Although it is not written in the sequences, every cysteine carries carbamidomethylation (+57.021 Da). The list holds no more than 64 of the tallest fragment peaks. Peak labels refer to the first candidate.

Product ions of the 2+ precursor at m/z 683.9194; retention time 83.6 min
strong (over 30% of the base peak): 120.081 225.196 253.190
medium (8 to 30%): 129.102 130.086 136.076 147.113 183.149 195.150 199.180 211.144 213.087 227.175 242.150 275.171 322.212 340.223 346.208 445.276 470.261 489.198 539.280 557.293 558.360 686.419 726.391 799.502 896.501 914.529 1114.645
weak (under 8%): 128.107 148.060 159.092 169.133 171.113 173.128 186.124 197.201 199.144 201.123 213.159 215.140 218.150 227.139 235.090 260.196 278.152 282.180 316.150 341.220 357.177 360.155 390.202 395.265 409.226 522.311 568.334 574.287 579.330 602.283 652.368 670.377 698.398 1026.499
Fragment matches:
* 147.113 = y1
* 218.150 = y2
* 275.171 = y3
* 346.208 = y4
* 445.276 = y5
* 558.360 = y6
* 686.419 = y8
* 799.502 = y9
* 914.529 = y10
* 1114.645 = y12
* 253.190 = b2
* 340.223 = b3
* 568.334 = b5
* 129.102 = y1-H2O
* 130.086 = y1-NH3
* 201.123 = y2-NH3
* 322.212 = b3-H2O
* 225.196 = a2
* 171.113 = internal LG
* 213.159 = internal LV
* 242.150 = internal LGA
* 316.150 = internal SLD
* 341.220 = internal GALV
* 357.177 = internal DLGA
Best match: (+26.02)-LLSLDLGALVAGAK (prob. 85%)
Mass error: +0.8 ppm; Intensity explained: 56%; Source protein: Chaperone protein ClpB (clpB, Q73K92); Location: 237-250; Organism: Treponema denticola; Residues whose order the peaks leave open: L1-L2, G7-A8

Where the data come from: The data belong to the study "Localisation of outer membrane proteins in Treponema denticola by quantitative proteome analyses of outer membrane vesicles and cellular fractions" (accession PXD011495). Organism of origin: Treponema denticola ATCC 35405. Sample conditions: strain: ATCC 35405. Enzyme: trypsin. Source instrument: Q Exactive.